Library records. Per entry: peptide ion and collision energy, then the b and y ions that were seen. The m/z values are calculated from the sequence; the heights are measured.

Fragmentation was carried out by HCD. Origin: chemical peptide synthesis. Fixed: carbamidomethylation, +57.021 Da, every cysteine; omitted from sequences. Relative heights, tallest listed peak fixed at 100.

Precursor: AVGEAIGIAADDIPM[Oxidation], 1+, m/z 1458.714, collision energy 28
166.053  4% (y1)
171.113  3% (b2)
263.106  100% (y2)
357.177  9% (b4)
376.190  5% (y3)
428.214  24% (b5)
541.298  40% (b6)
598.320  28% (b7)
677.281  2% (y6)
711.404  40% (b8)
748.318  5% (y7)
782.441  21% (b9)
853.478  8% (b10)
918.424  3% (y9)
968.505  5% (b11)
1083.532  24% (b12)
1196.616  8% (b13)

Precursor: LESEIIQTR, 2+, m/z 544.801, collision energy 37
175.119  17% (y1)
243.134  48% (b2)
276.167  11% (y2)
330.166  24% (b3)
404.225  26% (y3)
459.209  5% (b4)
517.309  52% (y4)
630.393  41% (y5)
759.436  14% (y6)
846.468  100% (y7)
975.511  17% (y8)

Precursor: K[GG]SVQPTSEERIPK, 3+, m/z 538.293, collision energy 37
147.113  9% (y1)
244.166  44% (y2)
257.179  3% (y4++)
279.156  3% (b4++)
321.700  5% (y5++)
330.177  12% (b2)
357.250  4% (y3)
378.206  2% (b6++)
386.222  2% (y6++)
429.246  30% (b3)
429.738  7% (y7++)
480.261  7% (y8++)
513.351  12% (y4)
528.788  55% (y9++)
557.304  35% (b4)
592.817  4% (y10++)
628.815  5% (b10++)
642.393  30% (y5)
685.867  14% (y12++)
771.436  26% (y6)
842.437  3% (b7)
858.468  92% (y7)
959.516  37% (y8)
1056.568  100% (y9)
1184.627  5% (y10)
1370.727  1% (y12)

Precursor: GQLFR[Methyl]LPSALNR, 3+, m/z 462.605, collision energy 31
175.119  4% (y1)
186.087  21% (b2)
289.162  2% (y2)
299.171  2% (b3)
329.188  4% (y6++)
402.246  4% (y3)
470.788  7% (y8++)
473.283  5% (y4)
544.322  45% (y9++)
560.315  12% (y5)
600.864  100% (y10++)
616.357  3% (b5)
657.368  20% (y6)
729.441  2% (b6)
770.452  5% (y7)
913.525  1% (b8)

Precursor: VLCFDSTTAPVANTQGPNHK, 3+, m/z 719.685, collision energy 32
147.113  9% (y1)
213.160  34% (b2)
284.172  7% (y2)
373.190  25% (b3)
483.741  3% (y9++)
495.267  10% (y4)
552.289  31% (y5)
581.802  47% (y11++)
617.320  11% (y12++)
635.286  3% (b5)
667.844  5% (y13++)
680.347  8% (y6)
718.368  4% (y14++)
761.884  5% (y15++)
781.395  17% (y7)
819.398  6% (y16++)
892.932  5% (y17++)
895.438  24% (y8)
966.475  44% (y9)
972.947  5% (y18++)
1065.544  10% (y10)
1162.596  100% (y11)
1233.633  16% (y12)
1334.681  6% (y13)
1435.729  2% (y14)
1522.761  2% (y15)

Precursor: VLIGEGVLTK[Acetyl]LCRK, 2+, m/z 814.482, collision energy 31
213.160  62% (b2)
303.214  7% (y2)
326.244  7% (b3)
383.265  5% (b4)
463.245  12% (y3)
480.787  2% (y7++)
512.308  2% (b5)
530.321  2% (y8++)
558.832  14% (y9++)
569.329  8% (b6)
576.329  15% (y4)
623.353  12% (y10++)
651.864  51% (y11++)
668.398  9% (b7)
708.406  100% (y12++)
746.434  14% (y5)
764.948  25% (y13++)
847.482  44% (y6)
960.566  70% (y7)
1059.634  14% (y8)
1116.656  63% (y9)
1245.698  17% (y10)
1302.720  89% (y11)
1415.804  34% (y12)

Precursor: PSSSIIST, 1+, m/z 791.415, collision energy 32
185.092  29% (b2)
272.124  31% (b3)
320.182  8% (y3)
359.156  100% (b4)
472.240  29% (b5)

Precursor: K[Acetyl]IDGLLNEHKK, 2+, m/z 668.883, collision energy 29
147.113  10% (y1)
275.208  12% (y2)
284.197  34% (b2)
399.224  31% (b3)
412.267  18% (y3)
456.245  12% (b4)
469.775  3% (y8++)
527.288  10% (y9++)
569.329  9% (b5)
583.830  4% (y10++)
595.830  4% (b10++)
655.352  16% (y5)
682.413  4% (b6)
768.436  24% (y6)
881.520  7% (y7)
938.542  37% (y8)
1053.569  100% (y9)
1062.558  7% (b9)
1166.653  11% (y10)
1190.653  3% (b10)

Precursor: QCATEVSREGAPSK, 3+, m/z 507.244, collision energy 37
147.113  69% (y1)
234.145  39% (y2)
289.096  13% (b2)
331.198  100% (y3)
360.134  4% (b3)
372.704  3% (y7++)
402.235  6% (y4)
416.220  23% (y8++)
459.256  14% (y5)
465.754  66% (y9++)
530.275  51% (y10++)
580.799  82% (y11++)
588.299  9% (y6)
616.318  69% (y12++)
643.793  5% (b12++)
687.309  17% (b13++)
696.333  8% (y13++)
744.400  6% (y7)
831.432  55% (y8)
930.500  30% (y9)
1059.543  22% (y10)
1061.468  9% (b9)
1160.591  8% (y11)

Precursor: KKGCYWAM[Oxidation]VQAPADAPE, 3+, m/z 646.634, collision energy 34
129.102  18% (b2++)
148.060  7% (y1)
245.113  100% (y2)
316.150  4% (y3)
521.236  2% (b8++)
570.770  2% (b9++)
634.799  4% (b10++)
637.313  2% (b5)
670.318  9% (b11++)
811.876  4% (b14++)
823.392  2% (b6)
847.395  2% (b15++)
894.429  2% (b7)
1339.629  2% (b11)

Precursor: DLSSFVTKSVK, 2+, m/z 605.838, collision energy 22
147.113  20% (y1)
229.118  35% (b2)
316.150  15% (b3)
333.213  12% (y3)
448.266  6% (y8++)
461.308  5% (y4)
491.782  100% (y9++)
548.324  55% (y10++)
562.356  17% (y5)
649.319  6% (b6)
661.424  24% (y6)
808.493  14% (y7)
878.462  4% (b8)
895.525  35% (y8)
965.494  6% (b9)
982.557  50% (y9)
1064.562  15% (b10)

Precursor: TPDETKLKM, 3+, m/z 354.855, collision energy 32
150.058  87% (y1)
199.108  9% (b2)
278.153  100% (y2)
310.694  19% (y5++)
314.135  25% (b3)
375.215  6% (y6++)
391.237  52% (y3)
432.728  16% (y7++)
443.177  58% (b4)
481.255  25% (y8++)
519.332  36% (y4)
620.380  39% (y5)
749.423  28% (y6)
864.450  52% (y7)